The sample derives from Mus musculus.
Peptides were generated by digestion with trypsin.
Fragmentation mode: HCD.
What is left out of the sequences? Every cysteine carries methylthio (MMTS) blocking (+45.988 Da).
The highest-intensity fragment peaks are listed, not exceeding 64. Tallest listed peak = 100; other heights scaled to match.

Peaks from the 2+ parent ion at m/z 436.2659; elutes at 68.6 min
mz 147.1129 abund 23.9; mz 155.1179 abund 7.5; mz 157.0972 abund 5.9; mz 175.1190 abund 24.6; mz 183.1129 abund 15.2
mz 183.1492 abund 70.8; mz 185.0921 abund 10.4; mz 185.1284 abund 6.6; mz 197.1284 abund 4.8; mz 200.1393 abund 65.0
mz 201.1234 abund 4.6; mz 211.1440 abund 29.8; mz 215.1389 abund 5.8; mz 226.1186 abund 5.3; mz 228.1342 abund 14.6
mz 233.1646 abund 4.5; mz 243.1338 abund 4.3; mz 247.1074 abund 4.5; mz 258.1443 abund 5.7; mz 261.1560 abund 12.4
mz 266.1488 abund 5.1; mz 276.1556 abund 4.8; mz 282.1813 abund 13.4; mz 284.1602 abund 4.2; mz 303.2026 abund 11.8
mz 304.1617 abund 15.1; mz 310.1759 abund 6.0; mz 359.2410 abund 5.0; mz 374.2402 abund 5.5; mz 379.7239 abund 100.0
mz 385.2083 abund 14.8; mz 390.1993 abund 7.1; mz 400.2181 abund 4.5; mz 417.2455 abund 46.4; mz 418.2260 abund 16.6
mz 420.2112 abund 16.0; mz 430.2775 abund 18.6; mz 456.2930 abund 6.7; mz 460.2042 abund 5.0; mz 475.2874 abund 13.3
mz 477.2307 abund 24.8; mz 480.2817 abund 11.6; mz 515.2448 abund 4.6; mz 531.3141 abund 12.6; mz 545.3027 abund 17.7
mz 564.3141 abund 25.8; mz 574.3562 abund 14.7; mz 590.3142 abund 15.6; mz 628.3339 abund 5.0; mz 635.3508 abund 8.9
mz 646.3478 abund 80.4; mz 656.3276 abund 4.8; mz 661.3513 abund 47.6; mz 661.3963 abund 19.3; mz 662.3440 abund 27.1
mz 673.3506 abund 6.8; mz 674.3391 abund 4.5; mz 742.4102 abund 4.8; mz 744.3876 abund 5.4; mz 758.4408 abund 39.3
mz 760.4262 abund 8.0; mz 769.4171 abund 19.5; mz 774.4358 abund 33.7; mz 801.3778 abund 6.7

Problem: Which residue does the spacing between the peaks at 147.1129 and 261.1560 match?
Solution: The spacing comes out at 114.0431. That corresponds to asparagine (N), residue mass 114.0429.

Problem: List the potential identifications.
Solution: IPSVTLNK (0.99)

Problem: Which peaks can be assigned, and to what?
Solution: y7 2+ at 379.7239, a2 at 183.1492, y7 at 758.4408, b2 at 211.1440, y1 at 147.1129, int. PSVT at 385.2083, y5 at 574.3562, y4 at 475.2874, y2 at 261.1560, b5-H2O at 480.2817, y3 at 374.2402, int. PSV-H2O at 266.1488, int. PSV at 284.1602
Likely interfering peptide: KLESTNAFLER [z=3] - y1 at 175.1190, y2 at 304.1617, y3 at 417.2455, y4 at 564.3141, y5 at 635.3508, b6 at 673.3506, b7 at 744.3876